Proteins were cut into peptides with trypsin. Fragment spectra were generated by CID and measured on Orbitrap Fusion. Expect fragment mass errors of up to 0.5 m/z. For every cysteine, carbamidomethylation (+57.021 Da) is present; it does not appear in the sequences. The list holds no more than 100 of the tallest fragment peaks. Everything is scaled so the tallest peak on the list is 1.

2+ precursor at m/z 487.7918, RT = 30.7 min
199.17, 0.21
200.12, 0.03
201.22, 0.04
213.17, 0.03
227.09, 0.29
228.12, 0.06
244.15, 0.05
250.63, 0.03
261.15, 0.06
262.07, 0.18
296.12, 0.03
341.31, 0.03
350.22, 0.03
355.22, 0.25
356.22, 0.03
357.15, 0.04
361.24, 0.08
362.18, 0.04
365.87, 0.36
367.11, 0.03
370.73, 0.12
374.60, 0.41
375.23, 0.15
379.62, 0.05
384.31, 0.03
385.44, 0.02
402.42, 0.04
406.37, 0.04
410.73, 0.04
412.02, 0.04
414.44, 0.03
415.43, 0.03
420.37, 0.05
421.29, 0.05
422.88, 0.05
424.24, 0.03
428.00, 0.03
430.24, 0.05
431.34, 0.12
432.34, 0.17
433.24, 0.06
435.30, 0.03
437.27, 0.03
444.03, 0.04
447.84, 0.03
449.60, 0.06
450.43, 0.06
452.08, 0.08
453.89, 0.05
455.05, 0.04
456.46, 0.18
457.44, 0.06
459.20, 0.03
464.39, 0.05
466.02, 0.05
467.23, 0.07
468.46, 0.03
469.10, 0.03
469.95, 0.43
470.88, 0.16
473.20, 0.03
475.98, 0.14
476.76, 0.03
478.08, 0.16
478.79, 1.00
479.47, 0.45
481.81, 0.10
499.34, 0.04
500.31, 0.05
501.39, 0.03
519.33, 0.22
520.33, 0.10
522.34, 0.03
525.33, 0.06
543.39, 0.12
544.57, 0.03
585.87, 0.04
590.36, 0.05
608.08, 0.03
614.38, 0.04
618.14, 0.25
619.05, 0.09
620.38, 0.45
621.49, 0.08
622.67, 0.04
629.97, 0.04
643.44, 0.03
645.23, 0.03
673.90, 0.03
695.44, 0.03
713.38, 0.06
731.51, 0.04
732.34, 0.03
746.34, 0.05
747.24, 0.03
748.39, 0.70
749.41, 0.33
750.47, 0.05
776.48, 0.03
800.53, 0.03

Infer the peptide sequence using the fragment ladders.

In neutral form, the 2+ precursor at m/z 487.7918 has a mass of 973.569 Da.

For the y series, read from the C-terminus and start from water plus a proton (19.018):
y2 262.07: +243.05 = a mass that would fit D + K/Q, or E + N, or G + W, or R + S
y3 361.24: +99.17 = V
y4 432.34: +71.10 = A
y5 519.33: +86.99 = S
y6 620.38: +101.05 = T
y7 748.39: +128.01 = K/Q
Gap between the last y ion and the whole peptide (MH+): 226.19 = a mass that would fit E + P, or L/I + L/I

The b-ion series, read from the N-terminus, with a start of 1.007 (one proton):
b2 227.09: +226.08 = a mass that would fit E + P, or L/I + L/I
b3 355.22: +128.13 = K/Q
b4 456.46: +101.24 = T
b5 543.39: +86.93 = S
b6 614.38: +70.99 = A
b7 713.38: +99.00 = V
b8 800.53: +87.15 = S
Gap between the last b ion and the whole peptide (MH+, less water): 156.04 = R

Putting the steps together: (226.08 Da)(K/Q)TSAVSR. This is not a full sequence.

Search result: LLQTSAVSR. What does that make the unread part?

Gap 226.08 -> LL (226.168)
The peptide's calculated mass is 973.556 Da.

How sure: 0.99
Peak identities:
a2	199.17
b2	227.09
y2-18	244.15
y2	262.07
b3	355.22
b3 isotope	356.22
y3	361.24
y7^2	374.60
y8^2	431.34
y4	432.34
y4 isotope	433.24
b4	456.46
b4 isotope	457.44
precursor-18^2	478.79
y5	519.33
y5 isotope	520.33
b5-18	525.33
b5	543.39
b5 isotope	544.57
b6	614.38
y6	620.38
y6 isotope	621.49
b7-18	695.44
b7	713.38
y7	748.39
y7 isotope	749.41
b8	800.53